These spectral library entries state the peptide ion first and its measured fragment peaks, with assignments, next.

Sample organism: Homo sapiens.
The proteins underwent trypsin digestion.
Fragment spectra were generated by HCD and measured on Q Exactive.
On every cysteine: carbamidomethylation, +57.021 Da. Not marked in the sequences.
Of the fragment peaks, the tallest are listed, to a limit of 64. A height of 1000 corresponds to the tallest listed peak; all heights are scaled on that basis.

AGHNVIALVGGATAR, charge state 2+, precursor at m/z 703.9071
101.072,87 "a2"
102.056,100
110.073,640 "imm. H"
120.082,635
129.104,208
130.088,86
133.045,79
136.077,358
141.104,347
147.115,193
169.099,260
175.121,262 "y1"
187.146,141
215.141,125
234.147,90
245.081,79
248.117,114 "b3-H2O"
252.112,192 "int HN"
266.126,412 "b3"
283.150,120
304.132,243
322.142,90
324.160,98
351.184,84 "int HNV"
352.180,85
380.171,512 "b4"
395.196,106
451.247,198 "a5"
476.286,110
479.241,616 "b5"
507.759,402
532.290,351 "y6"
592.328,208 "b6"
620.360,312
621.340,168
631.359,341 "y7"
639.876,188 "y13^2"
663.371,143 "b7"
669.335,577
686.374,131
694.891,88
695.390,121 "precursor-NH3^2"
718.420,91
719.414,78
722.377,216
744.445,309 "y8"
805.384,106
815.483,838 "y9"
835.457,154
902.433,100
917.458,98
920.479,95
921.476,124
922.491,417
928.569,1000 "y10"
992.509,113
1003.416,87
1014.512,585
1027.642,368 "y11"
1085.555,172
1141.686,446 "y12"
1142.670,208
1143.588,83
1240.611,589
Conf.: 0.99